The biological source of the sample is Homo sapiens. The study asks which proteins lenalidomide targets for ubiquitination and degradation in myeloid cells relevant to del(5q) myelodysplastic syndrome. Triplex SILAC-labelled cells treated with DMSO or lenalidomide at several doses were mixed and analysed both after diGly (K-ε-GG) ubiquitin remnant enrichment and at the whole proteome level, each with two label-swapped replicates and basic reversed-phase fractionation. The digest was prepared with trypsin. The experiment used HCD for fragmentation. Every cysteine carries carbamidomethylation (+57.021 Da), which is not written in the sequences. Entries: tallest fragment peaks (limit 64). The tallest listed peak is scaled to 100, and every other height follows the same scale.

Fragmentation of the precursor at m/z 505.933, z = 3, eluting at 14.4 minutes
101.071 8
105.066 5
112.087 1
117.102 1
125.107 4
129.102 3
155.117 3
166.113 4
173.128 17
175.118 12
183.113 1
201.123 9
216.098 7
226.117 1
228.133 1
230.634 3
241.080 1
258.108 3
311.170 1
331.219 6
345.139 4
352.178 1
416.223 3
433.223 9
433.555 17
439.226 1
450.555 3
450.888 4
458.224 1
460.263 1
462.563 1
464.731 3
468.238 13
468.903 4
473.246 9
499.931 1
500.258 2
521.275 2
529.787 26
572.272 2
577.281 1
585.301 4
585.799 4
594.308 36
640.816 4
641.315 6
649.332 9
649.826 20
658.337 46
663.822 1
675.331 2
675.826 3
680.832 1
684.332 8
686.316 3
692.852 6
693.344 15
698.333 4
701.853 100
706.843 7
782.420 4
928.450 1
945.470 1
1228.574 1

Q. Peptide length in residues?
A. 12 amino acid residues.

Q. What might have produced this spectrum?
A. LSQEINKNEERR
How sure: 0.99
Next best: none found

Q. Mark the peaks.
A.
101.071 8 immonium Q
105.066 5 n/a
112.087 1 immonium R-NH3
117.102 1 n/a
125.107 4 n/a
129.102 3 n/a
155.117 3 n/a
166.113 4 y_2++
173.128 17 a_2
175.118 12 y_1
183.113 1 b_2-H2O
201.123 9 b_2
216.098 7 internal-SQ
226.117 1 n/a
228.133 1 internal-IN
230.634 3 y_3++
241.080 1 n/a
258.108 3 internal-QE
311.170 1 b_3-H2O
331.219 6 y_2
345.139 4 internal-SQE
352.178 1 y_5++
416.223 3 y_6++
433.223 9 n/a
433.555 17 n/a
439.226 1 y_10+++
450.555 3 n/a
450.888 4 n/a
458.224 1 b_4
460.263 1 y_3
462.563 1 n/a
464.731 3 y_7-NH3++
468.238 13 y_11+++
468.903 4 n/a
473.246 9 y_7++
499.931 1 precursor-H2O+++
500.258 2 precursor-NH3+++
521.275 2 y_8-NH3++
529.787 26 y_8++
572.272 2 y_4-NH3
577.281 1 n/a
585.301 4 y_9-H2O++
585.799 4 y_9-NH3++
594.308 36 y_9++
640.816 4 n/a
641.315 6 n/a
649.332 9 y_10-H2O++
649.826 20 y_10-NH3++
658.337 46 y_10++
663.822 1 n/a
675.331 2 n/a
675.826 3 n/a
680.832 1 n/a
684.332 8 n/a
686.316 3 y_5-NH3
692.852 6 y_11-H2O++
693.344 15 y_11-NH3++
698.333 4 n/a
701.853 100 y_11++
706.843 7 n/a
782.420 4 n/a
928.450 1 y_7-NH3
945.470 1 n/a
1228.574 1 n/a